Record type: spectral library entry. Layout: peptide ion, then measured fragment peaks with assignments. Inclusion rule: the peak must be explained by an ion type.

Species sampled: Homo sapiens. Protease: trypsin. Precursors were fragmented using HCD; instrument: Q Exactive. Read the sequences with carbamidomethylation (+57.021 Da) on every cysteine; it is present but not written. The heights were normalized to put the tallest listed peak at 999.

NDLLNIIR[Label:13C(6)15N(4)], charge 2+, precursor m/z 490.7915
(185.127, 470) = y1|(199.180, 128) = int LL-28|(200.139, 96) = int LN-28|(202.082, 292) = a2|
(227.175, 81) = int LL|(228.134, 244) = int LN|(230.077, 644) = b2|(298.211, 196) = y2|
(326.132, 87) = b3-17|(341.218, 191) = int LLN|(343.160, 318) = b3|(411.294, 135) = y3|
(508.310, 94) = y4-17|(525.337, 726) = y4|(638.420, 999) = y5|(751.503, 502) = y6|
(866.531, 136) = y7
Match confidence: 99%

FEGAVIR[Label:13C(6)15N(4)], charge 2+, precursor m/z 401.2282
(102.055, 68) = E immonium|(120.081, 999) = F immonium|(185.127, 148) = y1|(185.163, 23) = int VI-28|
(213.159, 12) = int VI|(228.134, 86) = int GAV|(249.123, 204) = a2|(258.108, 21) = int EGA|
(277.117, 33) = b2|(298.210, 37) = y2|(334.138, 14) = b3|(397.278, 28) = y3|
(468.315, 26) = y4|(525.337, 390) = y5|(636.367, 37) = y6-18|(654.378, 133) = y6
Match confidence: 99%